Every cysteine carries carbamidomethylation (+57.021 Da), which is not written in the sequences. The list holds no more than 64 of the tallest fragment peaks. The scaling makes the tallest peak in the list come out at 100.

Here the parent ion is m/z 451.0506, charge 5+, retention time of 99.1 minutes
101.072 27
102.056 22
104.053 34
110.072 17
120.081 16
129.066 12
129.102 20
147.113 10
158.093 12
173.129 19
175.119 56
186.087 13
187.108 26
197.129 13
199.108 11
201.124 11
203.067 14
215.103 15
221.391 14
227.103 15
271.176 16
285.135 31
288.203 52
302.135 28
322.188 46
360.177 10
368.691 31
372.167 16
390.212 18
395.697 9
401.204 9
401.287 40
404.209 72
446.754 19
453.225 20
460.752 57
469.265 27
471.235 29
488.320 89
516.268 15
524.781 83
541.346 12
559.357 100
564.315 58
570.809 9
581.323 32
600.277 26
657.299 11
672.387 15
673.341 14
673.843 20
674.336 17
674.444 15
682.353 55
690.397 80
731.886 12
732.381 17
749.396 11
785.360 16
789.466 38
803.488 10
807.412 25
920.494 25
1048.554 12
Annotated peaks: y1 = 175.119 | y2 = 288.203 | y3 = 401.287 | y4 = 488.320 | y5 = 559.357 | y6 = 690.397 | y7 = 789.466 | b6++ = 368.691 | b7 = 807.412 | b7++ = 404.209 | b8 = 920.494 | b8++ = 460.752 | b9 = 1048.554 | b9++ = 524.781 | b10++ = 581.323 | b12++ = 682.353 | b13++ = 731.886 | y1-NH3 = 158.093 | y2-NH3 = 271.176 | y5-H2O = 541.346 | y6-H2O = 672.387 | b6-NH3++ = 360.177 | b7-NH3++ = 395.697 | b9-NH3++ = 516.268 | b12-H2O++ = 673.341 | b12-NH3++ = 673.843 | internal IS-CO = 173.129 | internal DV-CO = 187.108 | internal IS = 201.124 | internal SD = 203.067 | internal DV = 215.103 | internal SDV = 302.135 | internal SDVV = 401.204 | immonium Q = 101.072 | immonium M = 104.053 | immonium H = 110.072 | b13++ M+1 = 732.381
Rank 1: KVQHQDALQISDVVMASLLR - 0.99
Modifications: none; Chemical formula: C97H167N29O30S; Theoretical neutral mass: 2250.2154 Da; Cleavages seen: 13 of 19; Measured neutral mass: 2250.217 Da

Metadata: The analysed material came from Homo sapiens. Sample details: material: bladder tissue; method: LC-MS/MS, Q Exactive HF. Digest: trypsin. Acquired with HCD fragmentation.